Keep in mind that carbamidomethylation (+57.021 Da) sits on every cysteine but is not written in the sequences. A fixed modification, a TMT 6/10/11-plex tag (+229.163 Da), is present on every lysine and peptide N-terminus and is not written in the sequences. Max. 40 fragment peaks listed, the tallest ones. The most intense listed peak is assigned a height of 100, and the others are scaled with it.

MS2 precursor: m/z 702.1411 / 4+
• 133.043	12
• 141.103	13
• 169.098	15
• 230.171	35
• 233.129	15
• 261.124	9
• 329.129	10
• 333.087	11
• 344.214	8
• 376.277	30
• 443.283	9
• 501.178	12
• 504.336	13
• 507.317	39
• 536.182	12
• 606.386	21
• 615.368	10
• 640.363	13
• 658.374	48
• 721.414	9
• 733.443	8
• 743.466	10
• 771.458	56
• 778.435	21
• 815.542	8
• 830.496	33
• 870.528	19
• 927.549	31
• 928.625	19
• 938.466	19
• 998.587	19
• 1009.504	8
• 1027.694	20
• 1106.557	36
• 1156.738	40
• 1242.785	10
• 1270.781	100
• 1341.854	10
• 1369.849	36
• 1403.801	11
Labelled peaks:
  504.336 y2
  733.443 y4
  830.496 y5
  815.542 b3
  928.625 b4
  1027.694 b5
  1156.738 b6
  1270.781 b7
  1369.849 b8
  615.368 y3-NH3
  1242.785 a7
  1341.854 a8
  536.182 internal-PYCD
  133.043 imm. C(cam)
  230.171 intact tag
Assignment: KDLLVENVPYCDAPTQKQ (confidence 99%)
PTMs: only the fixed ones | Molecular formula: C116[13C]12H208N27[15N]3O37S | Precursor error: +0.1 ppm | Backbone bonds with an ion: 9 of 17 | Taxon: Homo sapiens | Order not shown by the fragments: K1-L3, P9-A13, T15-Q16, K17-Q18

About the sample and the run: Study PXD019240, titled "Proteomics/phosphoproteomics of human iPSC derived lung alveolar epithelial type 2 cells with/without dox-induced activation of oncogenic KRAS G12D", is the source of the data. Taxon: Homo sapiens. Sample details: strain: iPSC line with NKX2-1 GFP and SFTPC tdTomato reporters; material: iPSC-derived alveolar epithelial type 2 cells; genotype: doxycycline-inducible KRAS G12D in AAVS1; extract: whole proteome; tmt mix: doxycycline vs vehicle. Proteolysis: trypsin. Instrument used: Q Exactive HF-X. Fragment m/z values are singly charged equivalents where a charge could be assigned, and as recorded otherwise.